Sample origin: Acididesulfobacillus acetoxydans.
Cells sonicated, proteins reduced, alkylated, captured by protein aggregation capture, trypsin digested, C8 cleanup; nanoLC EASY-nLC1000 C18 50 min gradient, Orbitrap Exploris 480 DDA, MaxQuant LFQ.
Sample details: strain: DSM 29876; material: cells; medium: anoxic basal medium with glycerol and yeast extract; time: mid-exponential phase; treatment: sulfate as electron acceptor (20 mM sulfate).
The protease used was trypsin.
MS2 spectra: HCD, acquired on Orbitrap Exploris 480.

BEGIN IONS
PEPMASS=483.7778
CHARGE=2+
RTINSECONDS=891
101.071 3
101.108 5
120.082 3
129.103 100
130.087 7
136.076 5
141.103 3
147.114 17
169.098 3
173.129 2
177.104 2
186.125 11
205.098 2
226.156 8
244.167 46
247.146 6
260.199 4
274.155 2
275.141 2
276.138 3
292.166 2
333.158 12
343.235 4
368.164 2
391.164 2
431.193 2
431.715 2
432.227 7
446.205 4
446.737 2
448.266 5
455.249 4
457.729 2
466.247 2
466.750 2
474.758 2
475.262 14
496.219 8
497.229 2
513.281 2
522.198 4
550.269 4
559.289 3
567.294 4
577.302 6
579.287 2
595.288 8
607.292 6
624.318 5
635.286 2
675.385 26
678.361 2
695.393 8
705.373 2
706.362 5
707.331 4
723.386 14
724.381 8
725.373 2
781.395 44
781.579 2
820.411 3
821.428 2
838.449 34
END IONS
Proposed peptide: KYGFQVPK, 0.99
Mods: none; Calculated monoisotopic mass: 965.5335 Da; Share of listed intensity explained: 68%; Bonds covered: 5 of 7; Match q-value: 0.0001; Protein: Large ribosomal subunit protein uL4 (rplD, A0A8S0WEH9); Protein's organism: Acididesulfobacillus acetoxydans; Neutral mass: 965.541 Da; Order not shown by the fragments: G3-Q5
What each peak is:
mz,ion
101.071,Q immonium
101.108,a1
120.082,F immonium
129.103,y1-H2O
130.087,y1-NH3
136.076,Y immonium
147.114,y1
226.156,y2-H2O
244.167,y2
274.155,b2-H2O
275.141,b2-NH3
292.166,b2
333.158,int GFQ
343.235,y3
368.164,int YGF
432.227,int GFQV
475.262,parent-NH3^2
496.219,int YGFQ
607.292,b5-NH3
624.318,b5
675.385,y6
695.393,a6
705.373,b6-H2O
706.362,b6-NH3
723.386,b6
821.428,y7-NH3
838.449,y7